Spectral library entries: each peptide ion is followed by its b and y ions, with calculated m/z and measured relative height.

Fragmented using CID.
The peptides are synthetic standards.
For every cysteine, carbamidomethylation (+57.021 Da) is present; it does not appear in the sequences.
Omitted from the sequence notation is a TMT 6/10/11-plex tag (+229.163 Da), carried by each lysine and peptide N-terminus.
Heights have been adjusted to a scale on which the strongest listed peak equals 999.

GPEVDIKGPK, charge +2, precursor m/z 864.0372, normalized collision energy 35
287.192 40 b1
376.276 100 y1
384.244 10 b2
473.328 140 y2
500.850 300 y5^2
513.287 250 b3
530.350 260 y3
558.363 30 y6^2
599.366 70 b7^2
607.897 80 y7^2
612.355 110 b4
627.877 70 b8^2
676.403 50 b9^2
720.945 290 y9^2
727.382 999 b5
840.466 130 b6
887.608 240 y4
1000.692 869 y5
1115.719 200 y6
1197.724 250 b7
1214.787 160 y7
1254.746 110 b8
1343.830 10 y8
1351.799 20 b9
1440.883 80 y9

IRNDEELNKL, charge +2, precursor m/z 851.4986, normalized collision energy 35
343.254 40 b1
489.360 130 y2
499.355 80 b2
603.403 130 y3
607.322 10 b8^2
613.398 70 b3
680.375 50 y9^2
716.487 310 y4
728.425 999 b4
785.951 619 b9^2
845.529 20 y5
857.468 70 b5
974.572 779 y6
986.510 230 b6
1089.599 80 y7
1099.594 70 b7
1203.642 110 y8
1213.637 110 b8
1359.743 20 y9

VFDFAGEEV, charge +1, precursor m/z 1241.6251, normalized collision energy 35
476.307 90 b2
591.334 959 b3
738.402 390 b4
809.440 500 b5
866.461 270 b6
913.394 20 y8
995.504 879 b7
1124.546 999 b8

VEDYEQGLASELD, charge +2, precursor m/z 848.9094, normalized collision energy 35
329.239 37 b1
376.171 222 y3
458.281 185 b2
463.203 370 y4
534.241 444 y5
573.308 185 b3
647.325 222 y6
704.346 370 y7
736.371 888 b4
832.405 999 y8
865.414 333 b5
961.447 185 y9
993.473 333 b6
1050.494 259 b7
1124.511 74 y10
1163.578 888 b8
1234.615 962 b9
1321.647 222 b10
1450.690 185 b11

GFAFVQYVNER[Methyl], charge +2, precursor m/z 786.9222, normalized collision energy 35
287.192 130 b1
318.177 100 y2
411.709 60 y6^2
432.220 180 y3
434.260 460 b2
461.243 10 y7^2
505.297 500 b3
531.289 270 y4
534.777 70 y8^2
570.296 110 y9^2
643.830 260 y10^2
652.366 999 b4
694.352 420 y5
751.434 679 b5
822.410 350 y6
879.493 909 b6
921.479 490 y7
1042.556 649 b7
1068.547 549 y8
1139.584 609 y9
1141.624 599 b8
1255.667 300 b9
1286.653 290 y10
1384.710 789 b10